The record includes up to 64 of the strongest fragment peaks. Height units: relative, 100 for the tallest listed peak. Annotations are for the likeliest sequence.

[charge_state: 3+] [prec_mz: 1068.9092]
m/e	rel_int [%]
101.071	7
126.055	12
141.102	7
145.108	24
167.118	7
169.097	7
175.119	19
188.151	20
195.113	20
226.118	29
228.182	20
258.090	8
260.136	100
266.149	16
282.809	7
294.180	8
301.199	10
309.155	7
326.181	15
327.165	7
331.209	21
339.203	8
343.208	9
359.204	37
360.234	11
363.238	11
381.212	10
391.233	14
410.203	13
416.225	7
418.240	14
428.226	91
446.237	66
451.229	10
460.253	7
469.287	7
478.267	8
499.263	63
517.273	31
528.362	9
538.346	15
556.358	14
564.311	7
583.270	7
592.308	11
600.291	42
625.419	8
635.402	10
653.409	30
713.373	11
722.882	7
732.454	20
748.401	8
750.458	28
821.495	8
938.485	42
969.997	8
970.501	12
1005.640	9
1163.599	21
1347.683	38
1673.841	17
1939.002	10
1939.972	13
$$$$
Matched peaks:
175.119	y1
343.208	y3
600.291	y5
713.373	y6
938.485	y8
1163.599	y10
1347.683	y12
1673.841	y15
969.997	y18++
260.136	b1
359.204	b2
446.237	b3
517.273	b4
326.181	y3-NH3
583.270	y5-NH3
428.226	b3-H2O
499.263	b4-H2O
331.209	a2
418.240	a3
141.102	int. AP-CO
167.118	int. PP-CO
169.097	int. AP
195.113	int. PP
226.118	int. QP
258.090	int. PC(+57.02)
266.149	int. APP
294.180	int. PPV
309.155	int. PTQ-H2O
327.165	int. PTQ
339.203	int. PQI
360.234	int. SK(+144.10)
381.212	int. PPVS
391.233	int. PPPV
410.203	int. QPSP
451.229	int. PQPQ
478.267	int. PPPVS
538.346	int. K(+144.10)PPA
556.358	int. PVSK(+144.10)
564.311	int. PQPQI
592.308	int. PPAPTQ
653.409	int. PPVSK(+144.10)
750.458	int. PPPVSK(+144.10)
101.071	imm(Q)
145.108	whole tag
970.501	y18++ isotope
Ranking:
#1 (+144.10)-DVSAPPPVSK(+144.10)PPAPTQPSPQPQIPC(+57.02)PAR [strong]
Modifications: an iTRAQ 4-plex tag on the N-terminus, an iTRAQ 4-plex tag on K10 and carbamidomethylation on C25
Monoisotopic mass: 3203.7005 Da
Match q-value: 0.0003
Organism: Mus musculus
Measured neutral mass: 3203.706 Da
Residues the ladder does not order: P5-K10, P11-A13, P14-Q16, P17-S18, P19-Q20, P21-Q22, P24-C25, P26-A27

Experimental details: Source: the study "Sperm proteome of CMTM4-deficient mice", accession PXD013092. The analysed material came from Mus musculus. Recorded for this sample: material: sperm; itraq mix: Cmtm4 knockout and wild type. The proteins had been digested by trypsin. Spectrometer: Q Exactive.